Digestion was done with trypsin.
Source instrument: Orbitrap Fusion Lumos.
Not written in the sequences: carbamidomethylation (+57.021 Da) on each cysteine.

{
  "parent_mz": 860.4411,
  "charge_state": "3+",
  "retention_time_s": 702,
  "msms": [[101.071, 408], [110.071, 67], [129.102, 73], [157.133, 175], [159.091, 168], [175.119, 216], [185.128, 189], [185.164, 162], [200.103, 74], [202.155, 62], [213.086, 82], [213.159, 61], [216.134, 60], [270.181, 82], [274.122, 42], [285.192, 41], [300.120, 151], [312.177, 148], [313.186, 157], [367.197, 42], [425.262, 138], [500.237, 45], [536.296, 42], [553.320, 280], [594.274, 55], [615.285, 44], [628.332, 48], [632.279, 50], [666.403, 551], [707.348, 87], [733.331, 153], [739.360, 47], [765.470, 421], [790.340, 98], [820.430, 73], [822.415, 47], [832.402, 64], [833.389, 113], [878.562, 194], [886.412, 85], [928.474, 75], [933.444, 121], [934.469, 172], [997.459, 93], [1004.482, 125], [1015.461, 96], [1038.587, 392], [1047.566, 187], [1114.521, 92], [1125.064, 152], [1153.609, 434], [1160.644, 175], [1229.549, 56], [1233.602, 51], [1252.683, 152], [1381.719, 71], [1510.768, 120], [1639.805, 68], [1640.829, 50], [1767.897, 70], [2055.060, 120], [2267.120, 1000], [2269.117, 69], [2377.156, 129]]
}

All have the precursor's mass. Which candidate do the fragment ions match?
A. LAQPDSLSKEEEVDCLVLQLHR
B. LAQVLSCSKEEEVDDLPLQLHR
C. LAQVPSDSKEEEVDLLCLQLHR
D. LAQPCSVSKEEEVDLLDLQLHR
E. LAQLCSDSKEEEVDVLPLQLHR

Which one? A, LAQPDSLSKEEEVDCLVLQLHR. Ion types: b and y; matched: 19 for A, 9 for B, 10 for C, 10 for D and 9 for E.

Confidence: 0.99
Marked peaks:
mz,ion
101.071,imm. Q
110.071,imm. H
157.133,a2
175.119,y1
185.128,b2
185.164,internal LV-CO
200.103,internal AQ
213.086,internal PD
213.159,internal LV
216.134,internal SK
274.122,internal CL
285.192,a3
300.120,internal PDS
312.177,y2
313.186,b3
425.262,y3
500.237,internal PDSLS
536.296,y4-NH3
553.320,y4
628.332,internal PDSLSK
666.403,y5
765.470,y6
878.562,y7
1038.587,y8
1125.064,y19-H2O^2
1153.609,y9
1233.602,y21^2
1252.683,y10
1381.719,y11
1510.768,y12
1639.805,y13
1767.897,y14
2055.060,y17
2267.120,y19
2377.156,y20-H2O